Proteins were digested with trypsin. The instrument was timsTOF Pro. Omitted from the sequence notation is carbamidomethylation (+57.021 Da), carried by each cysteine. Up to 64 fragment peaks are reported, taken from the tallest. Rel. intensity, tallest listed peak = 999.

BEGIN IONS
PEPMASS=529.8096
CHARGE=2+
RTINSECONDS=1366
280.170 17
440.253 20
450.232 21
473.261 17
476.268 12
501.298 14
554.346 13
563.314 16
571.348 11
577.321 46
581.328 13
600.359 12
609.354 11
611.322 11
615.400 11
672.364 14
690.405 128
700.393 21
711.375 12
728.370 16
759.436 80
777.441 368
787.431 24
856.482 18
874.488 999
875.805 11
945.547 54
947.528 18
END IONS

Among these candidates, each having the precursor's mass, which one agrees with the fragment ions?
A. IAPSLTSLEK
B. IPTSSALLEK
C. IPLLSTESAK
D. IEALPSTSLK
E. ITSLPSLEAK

IAPSLTSLEK, candidate A. Matched b and y fragment ions: 6 for A, 1 for B, 1 for C, 1 for D and 1 for E.

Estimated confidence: 99%
Labelled peaks:
473.261  y9++
476.268  y4
577.321  y5
690.405  y6
759.436  y7-H2O
777.441  y7
856.482  y8-H2O
874.488  y8